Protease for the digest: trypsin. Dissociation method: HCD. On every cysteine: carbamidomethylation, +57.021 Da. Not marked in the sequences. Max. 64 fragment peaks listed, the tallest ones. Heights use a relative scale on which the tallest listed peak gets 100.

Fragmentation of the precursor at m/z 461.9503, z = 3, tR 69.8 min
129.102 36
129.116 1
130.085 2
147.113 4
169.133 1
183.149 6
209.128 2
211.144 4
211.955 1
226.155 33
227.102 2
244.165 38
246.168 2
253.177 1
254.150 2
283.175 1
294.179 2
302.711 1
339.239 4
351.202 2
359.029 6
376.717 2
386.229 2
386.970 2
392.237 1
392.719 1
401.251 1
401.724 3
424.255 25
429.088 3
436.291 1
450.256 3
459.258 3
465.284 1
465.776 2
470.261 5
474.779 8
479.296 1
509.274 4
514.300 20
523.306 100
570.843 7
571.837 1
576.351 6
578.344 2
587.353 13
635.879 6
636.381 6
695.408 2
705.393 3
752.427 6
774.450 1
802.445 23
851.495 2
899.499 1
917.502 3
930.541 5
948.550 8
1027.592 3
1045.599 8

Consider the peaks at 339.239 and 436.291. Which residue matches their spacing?
A difference of 97.052 is observed; it matches proline (P), residue mass 97.053.

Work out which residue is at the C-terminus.
That is lysine (K).

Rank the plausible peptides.
LPKPPVGPKPEPK
Confidence in the match: high

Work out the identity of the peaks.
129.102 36 y1-H2O
129.116 1 ?
130.085 2 y1-NH3
147.113 4 y1
169.133 1 ?
183.149 6 a2
209.128 2 ?
211.144 4 b2
211.955 1 ?
226.155 33 y2-H2O
227.102 2 internal PE
244.165 38 y2
246.168 2 ?
253.177 1 ?
254.150 2 internal PVG
283.175 1 internal GPK
294.179 2 internal PPV
302.711 1 ?
339.239 4 b3
351.202 2 internal PPVG
359.029 6 ?
376.717 2 y7^2
386.229 2 ?
386.970 2 ?
392.237 1 ?
392.719 1 ?
401.251 1 ?
401.724 3 ?
424.255 25 y12^3
429.088 3 ?
436.291 1 b4
450.256 3 ?
459.258 3 ?
465.284 1 ?
465.776 2 y9-H2O^2
470.261 5 y4
474.779 8 y9^2
479.296 1 internal PVGPK
509.274 4 ?
514.300 20 y10-H2O^2
523.306 100 y10^2
570.843 7 b11^2
571.837 1 ?
576.351 6 internal PKPPVG
578.344 2 y11-H2O^2
587.353 13 y11^2
635.879 6 y12^2
636.381 6 y12^2 13C
695.408 2 y6
705.393 3 ?
752.427 6 y7
774.450 1 ?
802.445 23 ?
851.495 2 y8
899.499 1 ?
917.502 3 ?
930.541 5 y9-H2O
948.550 8 y9
1027.592 3 y10-H2O
1045.599 8 y10